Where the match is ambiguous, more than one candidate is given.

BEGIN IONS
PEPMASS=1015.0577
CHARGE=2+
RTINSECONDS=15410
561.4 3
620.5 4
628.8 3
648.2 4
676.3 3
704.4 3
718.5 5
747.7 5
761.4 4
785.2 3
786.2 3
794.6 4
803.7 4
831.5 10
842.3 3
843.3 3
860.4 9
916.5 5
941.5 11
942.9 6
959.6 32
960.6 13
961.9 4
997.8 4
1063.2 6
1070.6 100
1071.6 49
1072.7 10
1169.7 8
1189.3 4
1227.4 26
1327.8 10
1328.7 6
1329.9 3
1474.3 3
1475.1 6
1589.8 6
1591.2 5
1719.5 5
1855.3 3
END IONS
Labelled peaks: 561.4 (y5) | 676.3 (y6) | 1070.6 (y10) | 1327.8 (y13) | 1589.8 (y15) | 803.7 (b7) | 959.6 (b9) | 1855.3 (b18) | 941.5 (b9-H2O) | 860.4 (b8 or y8) | 960.6 (b9 M+1) | 1071.6 (y10 M+1) | 1328.7 (y13 M+1)
Peptide candidates:
- VVLQDFTGVPLLADLAAMR - 0.99
Modified residues: none | Elemental formula: C92H153N23O26S | Precursor mass error: -3.4 ppm | Intensity explained: 63% | Bond coverage: 7 of 18 | Observed mass: 2028.101 Da

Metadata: Recorded for this sample: organism: Homo sapiens; material: decellularized breast tissue extracellular matrix; method: nanoLC-MS/MS, LTQ-Orbitrap Elite. Enzyme: trypsin. The method of fragmentation was CID. MS2 resolution: low (0.5 m/z tolerance).